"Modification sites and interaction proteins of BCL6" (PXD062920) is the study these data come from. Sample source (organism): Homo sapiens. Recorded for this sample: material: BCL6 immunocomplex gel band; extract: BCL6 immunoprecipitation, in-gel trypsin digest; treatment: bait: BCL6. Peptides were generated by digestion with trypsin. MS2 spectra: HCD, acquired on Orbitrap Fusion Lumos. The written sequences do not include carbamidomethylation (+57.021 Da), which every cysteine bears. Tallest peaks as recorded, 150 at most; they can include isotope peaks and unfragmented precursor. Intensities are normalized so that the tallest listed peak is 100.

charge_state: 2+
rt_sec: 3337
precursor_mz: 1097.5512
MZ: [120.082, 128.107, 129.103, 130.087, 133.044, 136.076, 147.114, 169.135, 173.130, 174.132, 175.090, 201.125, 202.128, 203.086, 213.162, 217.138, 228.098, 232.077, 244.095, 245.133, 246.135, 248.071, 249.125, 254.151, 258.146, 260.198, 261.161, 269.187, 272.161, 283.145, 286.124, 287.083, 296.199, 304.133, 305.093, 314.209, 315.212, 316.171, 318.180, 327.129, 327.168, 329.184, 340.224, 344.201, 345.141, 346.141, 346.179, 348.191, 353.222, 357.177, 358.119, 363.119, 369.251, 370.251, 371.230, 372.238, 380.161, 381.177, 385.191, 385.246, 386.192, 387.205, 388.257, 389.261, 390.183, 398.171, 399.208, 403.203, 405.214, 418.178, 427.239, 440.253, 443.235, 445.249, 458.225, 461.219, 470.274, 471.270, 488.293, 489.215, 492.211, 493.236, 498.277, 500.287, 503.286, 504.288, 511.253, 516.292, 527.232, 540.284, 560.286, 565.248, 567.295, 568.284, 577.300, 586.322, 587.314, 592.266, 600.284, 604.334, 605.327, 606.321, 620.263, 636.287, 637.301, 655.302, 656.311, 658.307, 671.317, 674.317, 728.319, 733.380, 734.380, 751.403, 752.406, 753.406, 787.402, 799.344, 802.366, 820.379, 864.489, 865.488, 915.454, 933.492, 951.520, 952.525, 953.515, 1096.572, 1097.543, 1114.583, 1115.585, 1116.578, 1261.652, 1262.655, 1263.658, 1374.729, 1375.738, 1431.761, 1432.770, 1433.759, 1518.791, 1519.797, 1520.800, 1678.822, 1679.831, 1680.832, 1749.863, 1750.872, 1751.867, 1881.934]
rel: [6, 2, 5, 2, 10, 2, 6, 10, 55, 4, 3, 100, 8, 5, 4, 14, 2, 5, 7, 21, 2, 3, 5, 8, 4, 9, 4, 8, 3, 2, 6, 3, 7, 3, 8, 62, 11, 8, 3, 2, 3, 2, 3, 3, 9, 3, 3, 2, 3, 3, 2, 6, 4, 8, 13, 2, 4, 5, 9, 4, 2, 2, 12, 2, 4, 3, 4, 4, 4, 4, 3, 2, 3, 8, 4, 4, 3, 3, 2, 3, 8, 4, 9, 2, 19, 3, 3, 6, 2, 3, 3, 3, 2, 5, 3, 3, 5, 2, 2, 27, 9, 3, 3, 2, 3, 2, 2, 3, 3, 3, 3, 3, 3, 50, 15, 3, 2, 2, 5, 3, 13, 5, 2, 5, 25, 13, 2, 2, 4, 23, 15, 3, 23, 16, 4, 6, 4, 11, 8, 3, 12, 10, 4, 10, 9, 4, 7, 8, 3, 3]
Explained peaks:
  201.125 b2
  314.209 b3
  173.130 a2
  751.403 y6
  604.334 y5
  951.520 y8
  1261.652 y10
  1114.583 y9
  245.133 internal LM
  503.286 y4
  1262.655 y10 13C
  752.406 y6 13C
  1115.585 y9 13C
  217.138 internal LM-CO
  952.525 y8 13C
  864.489 y7
  371.230 y3-NH3
  1518.791 y13
  388.257 y3
  315.212 b3 13C
  1431.761 y12
  1678.822 y14
  1519.797 y13 13C
  133.044 imm(C(cam))
  498.277 b5-H2O
  345.141 internal TDQ
  1679.831 y14 13C
  260.198 y2
  492.211 internal FTDQ
  316.171 internal LMA
  1750.872 y15 13C
  305.093 internal CSG
  202.128 b2 13C
  445.249 b4
  1432.770 y12 13C
  244.095 internal DQ
  296.199 b3-H2O
  1749.863 y15
  1374.729 y11
  363.119 internal MAC
  120.082 imm(F)
  516.292 b5
  147.114 y1
  865.488 y7 13C
  129.103 y1-H2O
  249.125 internal FT
  802.366 b8-H2O
  232.077 internal AC
  203.086 internal MA
  1263.658 y10 13C2
  418.178 internal CSGL
  213.162 internal VL
  1375.738 y11 13C
  458.225 internal TDQL
  380.161 internal FYS-H2O
  405.214 internal SGLF
  258.146 internal SGL
  1520.800 y13 13C2
  261.161 internal LF
  1680.832 y14 13C2
  174.132 a2 13C
  398.171 internal FYS
  734.380 y6-NH3
  427.239 b4-H2O
  504.288 y4 13C
  1751.867 y15 13C2
  344.201 internal VLM
  346.141 internal TDQ 13C
  248.071 internal CS
  357.177 internal DQL
  586.322 y5-H2O
  753.406 y6 13C2
  820.379 b8
  175.090 internal MA-CO
  287.083 internal CSG-H2O
  658.307 b6-H2O
  318.180 internal GLF
  136.076 imm(Y)
  348.191 internal SIF
  915.454 b9-H2O
  488.293 a5
  130.087 y1-NH3
  327.129 internal TDQ-H2O
  389.261 y3 13C
  246.135 internal LM 13C
Potential peptides:
1. TVLMACSGLFYSIFTDQLK | 0.99
Mods: only the fixed ones | Chemical formula: C100H156N22O29S2 | Monoisotopic mass: 2193.0850 Da | Error: +1.3 ppm | Explained intensity: 79% | Bonds covered: 17 of 18 | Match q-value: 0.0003 | Protein match: B-cell lymphoma 6 protein (BCL6, P41182) | Taxon: Homo sapiens | Precursor neutral mass: 2193.088 Da